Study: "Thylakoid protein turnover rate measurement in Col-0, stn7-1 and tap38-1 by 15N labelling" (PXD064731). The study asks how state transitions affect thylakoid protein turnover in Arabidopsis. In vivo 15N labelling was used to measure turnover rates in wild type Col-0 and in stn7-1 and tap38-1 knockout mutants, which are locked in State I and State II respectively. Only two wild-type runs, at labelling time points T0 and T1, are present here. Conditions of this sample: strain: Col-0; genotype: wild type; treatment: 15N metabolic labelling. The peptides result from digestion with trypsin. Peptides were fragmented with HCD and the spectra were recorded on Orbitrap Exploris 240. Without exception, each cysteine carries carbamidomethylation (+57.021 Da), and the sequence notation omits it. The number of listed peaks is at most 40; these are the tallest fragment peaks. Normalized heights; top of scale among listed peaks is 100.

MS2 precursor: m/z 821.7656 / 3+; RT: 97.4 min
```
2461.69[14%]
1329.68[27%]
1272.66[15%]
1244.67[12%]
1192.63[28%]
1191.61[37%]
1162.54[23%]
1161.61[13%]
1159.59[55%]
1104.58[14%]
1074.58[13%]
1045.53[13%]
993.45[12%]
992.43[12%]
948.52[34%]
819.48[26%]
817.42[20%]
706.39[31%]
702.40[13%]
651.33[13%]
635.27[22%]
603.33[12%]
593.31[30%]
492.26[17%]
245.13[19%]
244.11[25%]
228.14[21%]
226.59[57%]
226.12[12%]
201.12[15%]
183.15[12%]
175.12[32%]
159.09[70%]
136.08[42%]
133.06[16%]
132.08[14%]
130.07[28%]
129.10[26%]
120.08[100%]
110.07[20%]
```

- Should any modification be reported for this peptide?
  Nope.

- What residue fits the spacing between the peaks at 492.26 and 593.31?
  A gap of 101.05 fits threonine (T), residue mass 101.05.

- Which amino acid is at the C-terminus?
  Arginine (R).

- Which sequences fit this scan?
  1. RGFELVDLDGGIGWELLTSMVR 99%

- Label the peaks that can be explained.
  y1 at 175.12; y4 at 492.26; y5 at 593.31; y6 at 706.39; y7 at 819.48; y8 at 948.52; y10 at 1191.61; b5 at 603.33; b7 at 817.42; b9 at 1045.53; b11 at 1159.59; b12 at 1272.66; b13 at 1329.68; a12 at 1244.67; internal GGI at 228.14; internal GW at 244.11; imm. F at 120.08; imm. W at 159.09

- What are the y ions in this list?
  y1, y4, y5, y6, y7, y8 and y10.